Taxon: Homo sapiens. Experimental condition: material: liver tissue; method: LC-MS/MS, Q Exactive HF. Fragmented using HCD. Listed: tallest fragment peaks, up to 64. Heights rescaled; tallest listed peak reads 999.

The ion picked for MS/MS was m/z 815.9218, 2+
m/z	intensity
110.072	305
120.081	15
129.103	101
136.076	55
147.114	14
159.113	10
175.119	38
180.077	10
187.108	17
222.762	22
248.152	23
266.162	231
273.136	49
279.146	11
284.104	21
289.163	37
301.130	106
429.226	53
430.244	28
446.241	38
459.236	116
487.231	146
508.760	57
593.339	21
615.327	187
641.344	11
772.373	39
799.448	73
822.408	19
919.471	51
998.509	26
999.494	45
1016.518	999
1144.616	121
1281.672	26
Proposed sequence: SVYHKPPSAFVEGGR - 99%
Modified residues: none; Molecular formula: C74H111N21O21; Monoisotopic mass: 1629.8263 Da; Precursor mass error: +1.7 ppm; Protein: AP-1 complex subunit beta-1 (AP1B1, Q10567); Position in protein: 572-586
Peak identities:
110.072	305	imm(H)
120.081	15	imm(F)
129.103	101	none
136.076	55	imm(Y)
147.114	14	none
159.113	10	a2
175.119	38	y1
180.077	10	none
187.108	17	b2
222.762	22	none
248.152	23	none
266.162	231	int(HK)
273.136	49	int(YH-CO)
279.146	11	none
284.104	21	none
289.163	37	y3
301.130	106	int(YH)
429.226	53	int(YHK)
430.244	28	none
446.241	38	none
459.236	116	a4
487.231	146	b4
508.760	57	y10++
593.339	21	none
615.327	187	b5
641.344	11	y12++
772.373	39	none
799.448	73	none
822.408	19	y8
919.471	51	y9
998.509	26	y10-H2O
999.494	45	y10-NH3
1016.518	999	y10
1144.616	121	y11
1281.672	26	y12